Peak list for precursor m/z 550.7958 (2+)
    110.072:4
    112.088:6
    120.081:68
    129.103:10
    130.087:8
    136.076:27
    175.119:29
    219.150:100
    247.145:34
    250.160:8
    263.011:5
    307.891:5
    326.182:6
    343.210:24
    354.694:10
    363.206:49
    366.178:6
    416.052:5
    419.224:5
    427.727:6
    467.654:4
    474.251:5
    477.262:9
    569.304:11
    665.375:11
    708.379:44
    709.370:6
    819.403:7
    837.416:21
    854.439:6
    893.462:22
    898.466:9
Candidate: FVEPERPAR
How sure: 0.99
Mods: none
Formula: C49H77N15O14
Calculated monoisotopic mass: 1099.5774 Da
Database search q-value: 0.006
Measured neutral mass: 1099.577 Da
Order not fixed by the main ion series: P4-E5, P7-A8
Explained peaks: 219.150 [a2], 120.081 [F immonium], 363.206 [y6++], 708.379 [y6-NH3], 247.145 [b2], 175.119 [y1], 343.210 [y3], 837.416 [b7-H2O], 354.694 [y6-NH3++], 477.262 [y8++], 250.160 [y4++], 112.088 [R-NH3 immonium], 427.727 [y7++], 326.182 [y3-NH3], 854.439 [y7]

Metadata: The sample originates from Neurospora crassa. Recorded for this sample: strain: FGSC 2489; genotype: wild type; medium: Vogel's salts, pre-grown on 2% sucrose; treatment: D-xylose; dose: 2 mM; time: 2 minute. The proteins underwent trypsin digestion. Instrument used: Q Exactive.